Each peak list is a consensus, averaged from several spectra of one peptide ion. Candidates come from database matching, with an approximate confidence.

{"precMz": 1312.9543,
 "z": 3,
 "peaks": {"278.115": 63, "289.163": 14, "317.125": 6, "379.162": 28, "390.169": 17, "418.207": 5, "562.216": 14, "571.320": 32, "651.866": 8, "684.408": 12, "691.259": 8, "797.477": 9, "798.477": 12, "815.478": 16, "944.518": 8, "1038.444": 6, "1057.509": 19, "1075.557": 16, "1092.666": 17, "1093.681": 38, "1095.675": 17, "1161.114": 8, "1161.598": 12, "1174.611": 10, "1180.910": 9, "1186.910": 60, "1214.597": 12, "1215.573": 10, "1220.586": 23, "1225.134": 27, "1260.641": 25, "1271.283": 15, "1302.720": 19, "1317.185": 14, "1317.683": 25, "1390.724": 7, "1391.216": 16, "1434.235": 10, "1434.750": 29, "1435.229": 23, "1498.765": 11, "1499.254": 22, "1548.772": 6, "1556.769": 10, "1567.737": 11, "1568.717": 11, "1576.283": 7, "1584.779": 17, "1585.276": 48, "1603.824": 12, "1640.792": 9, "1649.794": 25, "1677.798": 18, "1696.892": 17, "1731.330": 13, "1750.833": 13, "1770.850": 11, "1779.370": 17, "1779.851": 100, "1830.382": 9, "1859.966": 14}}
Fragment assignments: 289.163 = y2; 390.169 = int(PYE); 418.207 = y3; 562.216 = int(PYEGD); 651.866 = y11^2; 691.259 = int(PYEGDE); 797.477 = y7-H2O; 815.478 = y7; 944.518 = y8; 1075.557 = y9; 1161.114 = y20^2; 1161.598 = y20^2 isotope; 1174.611 = y10; 1225.134 = y22^2; 1260.641 = y23^2; 1302.720 = y11; 1317.185 = y24^2; 1317.683 = y24^2 isotope; 1390.724 = y25^2; 1391.216 = y25^2 isotope; 1434.235 = y26^2; 1434.750 = y26^2 isotope; 1435.229 = y26^2 2nd isotope; 1498.765 = y27^2; 1499.254 = y27^2 isotope; 1576.283 = y29-NH3^2; 1584.779 = y29^2; 1585.276 = y29^2 isotope; 1603.824 = y13; 1640.792 = y30-NH3^2; 1770.850 = y32-NH3^2; 1779.370 = y32^2
Candidate: N[+0.9840]YTPYEGDESFLAGATEATTTLWDKVMEGVKLENR
ID confidence: near certain, 99%
Other contenders: n/a
Bond coverage: 17 of 34

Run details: This sample is of Escherichia coli origin. Fragmented by HCD.